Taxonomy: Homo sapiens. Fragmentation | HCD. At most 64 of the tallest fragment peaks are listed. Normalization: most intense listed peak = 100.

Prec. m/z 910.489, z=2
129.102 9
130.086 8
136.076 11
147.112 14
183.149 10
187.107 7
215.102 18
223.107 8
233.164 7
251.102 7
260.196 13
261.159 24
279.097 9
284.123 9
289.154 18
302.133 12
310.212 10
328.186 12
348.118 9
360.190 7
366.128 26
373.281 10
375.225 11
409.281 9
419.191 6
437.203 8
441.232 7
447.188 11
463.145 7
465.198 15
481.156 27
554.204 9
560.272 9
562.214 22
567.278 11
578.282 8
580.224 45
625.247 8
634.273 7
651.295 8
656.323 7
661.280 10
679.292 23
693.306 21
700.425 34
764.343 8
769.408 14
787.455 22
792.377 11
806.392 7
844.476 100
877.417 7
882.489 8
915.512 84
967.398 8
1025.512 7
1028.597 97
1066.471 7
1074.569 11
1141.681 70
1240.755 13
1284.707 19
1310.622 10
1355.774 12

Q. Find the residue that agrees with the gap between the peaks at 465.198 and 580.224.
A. It works out to 115.026, which fits aspartate (D) (residue mass 115.027).

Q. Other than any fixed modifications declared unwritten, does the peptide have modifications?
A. No, none.

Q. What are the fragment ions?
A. 147.112 = y1, 260.196 = y2, 373.281 = y3, 700.425 = y6, 787.455 = y7, 844.476 = y8, 915.512 = y9, 1028.597 = y10, 1141.681 = y11, 1240.755 = y12, 1355.774 = y13, 215.102 = b2, 302.133 = b3, 465.198 = b4, 580.224 = b5, 679.292 = b6, 792.377 = b7, 129.102 = y1-H2O, 130.086 = y1-NH3, 284.123 = b3-H2O, 447.188 = b4-H2O, 562.214 = b5-H2O, 661.280 = b6-H2O, 187.107 = a2, 437.203 = a4, 651.295 = a6, 223.107 = internal SY-CO, 251.102 = internal SY, 279.097 = internal YD, 328.186 = internal DVI, 348.118 = internal DSY-H2O, 366.128 = internal DSY, 441.232 = internal PTEL, 481.156 = internal DSYD, 136.076 = imm. Y

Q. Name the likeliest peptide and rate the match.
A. VDSYDVILAGSPTELLK, probability 0.99

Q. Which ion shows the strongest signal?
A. Peak m/z 844.476 -> y8: the last 8 residues (GSPTELLK), charge 1+.

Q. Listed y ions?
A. y1, y2, y3, y6, y7, y8, y9, y10, y11, y12 and y13.

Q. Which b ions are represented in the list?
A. b2, b3, b4, b5, b6 and b7.